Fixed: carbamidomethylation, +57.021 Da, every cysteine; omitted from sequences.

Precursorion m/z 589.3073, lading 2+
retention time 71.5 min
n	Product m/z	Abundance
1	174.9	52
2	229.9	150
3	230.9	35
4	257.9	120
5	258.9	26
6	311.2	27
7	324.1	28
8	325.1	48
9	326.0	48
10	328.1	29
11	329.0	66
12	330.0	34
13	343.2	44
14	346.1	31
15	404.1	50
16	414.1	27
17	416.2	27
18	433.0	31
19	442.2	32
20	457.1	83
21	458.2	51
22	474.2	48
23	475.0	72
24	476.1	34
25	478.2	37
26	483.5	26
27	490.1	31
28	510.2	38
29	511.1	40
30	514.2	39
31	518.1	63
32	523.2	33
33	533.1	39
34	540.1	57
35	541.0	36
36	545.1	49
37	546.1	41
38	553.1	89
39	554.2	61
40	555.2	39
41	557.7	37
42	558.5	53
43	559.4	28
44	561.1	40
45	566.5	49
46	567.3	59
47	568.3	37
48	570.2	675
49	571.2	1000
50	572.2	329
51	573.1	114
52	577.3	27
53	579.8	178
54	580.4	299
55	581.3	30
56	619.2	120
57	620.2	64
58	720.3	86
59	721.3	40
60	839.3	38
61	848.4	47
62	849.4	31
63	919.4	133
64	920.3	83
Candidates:
#1 [-17.0265]-QFAQTPALYR - probable, 90%
PTMs: cyclisation to pyroglutamate on the N-terminus
Formula: C55H80N14O15
Theoretical neutral mass: 1176.5928 Da
Precursor mass error: +6.2 ppm
Explained intensity: 17%
Backbone bonds with an ion: 5 of 9
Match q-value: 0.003
Source protein: Right origin-binding protein (rob, P0ACI1)
Organism: Escherichia coli
Measured neutral mass: 1176.600 Da
Stretches of unproven order: Q1-F2, P6-Y9
Ions assigned: precursor-H2O 2+ = 580.4, y8 = 919.4, y5 = 619.2, y6 = 720.3, y8 isotope = 920.3, y5 isotope = 620.2, y1 = 174.9, y7 = 848.4, y6 isotope = 721.3, y7 isotope = 849.4

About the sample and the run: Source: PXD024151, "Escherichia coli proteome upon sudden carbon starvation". Species sampled: Escherichia coli. The sample: material: cells. Protease used: trypsin. The fragmentation method was CID, and the measurements were made on LTQ Orbitrap Elite. The fragment scans are low resolution (about ±0.5 m/z).